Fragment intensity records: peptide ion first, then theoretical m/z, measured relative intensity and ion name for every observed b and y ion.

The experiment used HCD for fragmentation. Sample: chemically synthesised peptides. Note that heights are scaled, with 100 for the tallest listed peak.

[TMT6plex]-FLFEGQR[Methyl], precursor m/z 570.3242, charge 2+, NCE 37
189.135   100 [y1+]
317.193   4 [y2+]
374.215   89 [y3+]
377.239   80 [b1+]
490.323   76 [b2+]
503.257   13 [y4+]
637.391   60 [b3+]
650.326   32 [y5+]
763.410   43 [y6+]
766.434   59 [b4+]
823.455   35 [b5+]
951.514   24 [b6+]

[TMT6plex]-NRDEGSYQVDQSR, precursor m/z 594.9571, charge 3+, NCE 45
175.119   59 [y1+]
250.661   8 [b2++]
262.151   15 [y2+]
308.174   41 [b3++]
344.213   14 [b1+]
372.696   13 [b4++]
390.210   100 [y3+]
401.206   8 [b5++]
444.722   27 [b6++]
500.314   4 [b2+]
505.237   32 [y4+]
526.254   23 [b7++]
590.283   36 [b8++]
604.305   30 [y5+]
615.341   6 [b3+]
639.817   2 [b9++]
697.331   13 [b10++]
732.363   18 [y6+]
744.384   4 [b4+]
801.405   4 [b5+]
888.437   9 [b6+]
895.427   9 [y7+]
982.459   4 [y8+]
1039.480   10 [y9+]
1051.501   9 [b7+]
1168.523   5 [y10+]
1179.559   5 [b8+]
1283.550   3 [y11+]

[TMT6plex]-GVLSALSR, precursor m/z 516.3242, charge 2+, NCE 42
175.119   93 [y1+]
262.151   12 [y2+]
287.192   32 [b1+]
375.235   6 [y3+]
386.260   46 [b2+]
446.272   9 [y4+]
499.344   34 [b3+]
533.304   18 [y5+]
586.376   83 [b4+]
646.388   20 [y6+]
657.413   100 [b5+]
745.457   9 [y7+]
770.497   24 [b6+]

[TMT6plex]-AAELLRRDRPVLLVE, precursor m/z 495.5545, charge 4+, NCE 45
148.060   100 [y1+]
247.129   16 [y2+]
301.207   15 [b1+]
347.224   2 [b7+++]
372.244   22 [b2+]
385.566   9 [b8+++]
418.254   2 [y10+++]
437.600   14 [b9+++]
442.282   11 [b6++]
455.949   4 [y11+++]
469.951   13 [b10+++]
473.297   12 [y4+]
493.644   70 [y12+++]
501.287   57 [b3+]
502.974   66 [b11+++]
520.332   26 [b7++]
540.668   46 [b12+++]
548.827   1 [y9++]
572.365   2 [y5+]
577.846   14 [b8++]
578.363   14 [b13+++]
614.371   18 [b4+]
626.878   4 [y10++]
655.896   1 [b9++]
683.420   1 [y11++]
704.423   1 [b10++]
727.455   5 [b5+]
753.957   4 [b11++]
810.499   2 [b12++]
883.556   2 [b6+]

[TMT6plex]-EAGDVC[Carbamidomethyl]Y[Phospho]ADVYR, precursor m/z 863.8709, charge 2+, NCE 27
175.119   44 [y1+]
338.182   26 [y2+]
359.213   43 [b1+]
430.250   29 [b2+]
437.251   100 [y3+]
487.271   11 [b3+]
602.298   90 [b4+]
623.315   7 [y5+]
701.367   18 [b5+]
861.397   5 [b6+]
1026.375   7 [y7+]
1104.427   8 [b7+]
1125.443   41 [y8+]
1290.491   50 [b9+]
1297.492   9 [y10+]
1368.529   15 [y11+]
1389.560   12 [b10+]
1552.623   12 [b11+]

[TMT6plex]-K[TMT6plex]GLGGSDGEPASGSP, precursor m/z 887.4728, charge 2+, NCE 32
116.071   14 [y1+]
203.103   8 [y2+]
347.156   2 [y4+]
418.193   2 [y5+]
515.246   34 [y6+]
537.321   63 [b7++]
565.832   5 [b8++]
587.428   7 [b1+]
630.353   71 [b9++]
644.450   2 [b2+]
678.880   25 [b10++]
701.310   2 [y8+]
714.398   50 [b11++]
757.534   5 [b3+]
757.914   35 [b12++]
786.425   46 [b13++]
814.555   3 [b4+]
829.941   100 [b14++]
871.577   3 [b5+]
958.609   2 [b6+]
1073.635   16 [b7+]
1130.657   3 [b8+]
1259.700   47 [b9+]
1427.789   4 [b11+]
1571.843   2 [b13+]

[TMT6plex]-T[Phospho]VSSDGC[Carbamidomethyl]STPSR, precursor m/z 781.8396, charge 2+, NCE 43
175.119   38 [y1+]
359.204   30 [y3+]
411.184   11 [b1+]
460.251   14 [y4+]
547.283   10 [y5+]
707.314   5 [y6+]
764.336   100 [y7+]
879.362   6 [y8+]
966.395   9 [y9+]
1053.427   27 [y10+]
1152.495   15 [y11+]

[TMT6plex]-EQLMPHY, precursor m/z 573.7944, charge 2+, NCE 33
319.140   22 [y2+]
359.213   4 [b1+]
416.193   37 [y3+]
483.257   22 [b6++]
487.271   19 [b2+]
547.233   1 [y4+]
600.355   71 [b3+]
731.396   100 [b4+]
828.449   4 [b5+]